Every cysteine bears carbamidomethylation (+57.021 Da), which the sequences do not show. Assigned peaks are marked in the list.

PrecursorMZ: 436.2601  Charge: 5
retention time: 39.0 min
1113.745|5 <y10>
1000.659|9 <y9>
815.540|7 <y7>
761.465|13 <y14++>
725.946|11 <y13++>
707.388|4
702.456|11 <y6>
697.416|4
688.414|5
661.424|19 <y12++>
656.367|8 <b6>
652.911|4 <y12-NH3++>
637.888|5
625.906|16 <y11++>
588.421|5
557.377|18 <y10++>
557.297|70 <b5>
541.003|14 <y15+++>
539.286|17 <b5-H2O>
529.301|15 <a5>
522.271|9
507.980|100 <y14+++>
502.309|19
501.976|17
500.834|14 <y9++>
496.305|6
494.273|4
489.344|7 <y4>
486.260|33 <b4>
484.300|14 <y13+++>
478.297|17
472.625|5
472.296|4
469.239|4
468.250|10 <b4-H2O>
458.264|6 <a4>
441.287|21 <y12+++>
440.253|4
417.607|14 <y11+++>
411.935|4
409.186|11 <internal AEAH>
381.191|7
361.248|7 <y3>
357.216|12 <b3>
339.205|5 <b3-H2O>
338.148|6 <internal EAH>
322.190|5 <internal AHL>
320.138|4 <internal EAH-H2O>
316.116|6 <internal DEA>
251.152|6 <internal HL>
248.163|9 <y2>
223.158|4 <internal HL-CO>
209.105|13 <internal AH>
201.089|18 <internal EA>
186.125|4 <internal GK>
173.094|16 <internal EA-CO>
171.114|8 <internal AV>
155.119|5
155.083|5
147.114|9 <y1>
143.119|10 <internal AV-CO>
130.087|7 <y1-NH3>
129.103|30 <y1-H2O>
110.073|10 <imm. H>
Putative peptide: KLDEAVAEAHLGKLNVKLTK
Est. probability: 99%
PTMs: none
Elemental formula: C97H169N27O29
Precursor error: +2.8 ppm
Share of listed intensity explained: 83%
Bond coverage: 15 of 19
Protein: Adenosylhomocysteinase (AHCY, P23526)
Organism: Homo sapiens

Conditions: The sample was prepared from Homo sapiens. Enzyme: trypsin. Fragmentation: HCD.